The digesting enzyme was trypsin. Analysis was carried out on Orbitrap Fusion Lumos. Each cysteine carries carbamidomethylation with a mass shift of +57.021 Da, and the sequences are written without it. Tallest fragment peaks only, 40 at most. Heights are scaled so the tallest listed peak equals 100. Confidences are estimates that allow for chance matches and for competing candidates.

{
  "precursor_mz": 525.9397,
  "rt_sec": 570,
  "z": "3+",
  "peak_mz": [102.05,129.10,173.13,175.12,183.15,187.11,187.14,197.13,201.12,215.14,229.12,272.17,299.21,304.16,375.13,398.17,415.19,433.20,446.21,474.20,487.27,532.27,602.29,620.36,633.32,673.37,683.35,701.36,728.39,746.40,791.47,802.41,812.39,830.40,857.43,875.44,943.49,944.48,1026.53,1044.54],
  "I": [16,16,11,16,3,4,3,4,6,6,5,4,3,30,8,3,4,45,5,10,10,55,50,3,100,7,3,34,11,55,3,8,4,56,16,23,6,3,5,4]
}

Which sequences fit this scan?
KVAGMDVELTVEER
Chance of being right: 0.99

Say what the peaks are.
175.12 → y1
304.16 → y2
433.20 → y3
532.27 → y4
633.32 → y5
746.40 → y6
875.44 → y7
299.21 → b3
487.27 → b5
602.29 → b6
701.36 → b7
830.40 → b8
943.49 → b9
1044.54 → b10
415.19 → y3-H2O
728.39 → y6-H2O
857.43 → y7-H2O
683.35 → b7-H2O
812.39 → b8-H2O
1026.53 → b10-H2O
673.37 → a7
802.41 → a8
173.13 → internal TV-CO
187.14 → internal LT-CO
197.13 → internal LT-H2O
201.12 → internal TV
215.14 → internal LT
229.12 → internal VE
375.13 → internal AGMD
102.05 → imm E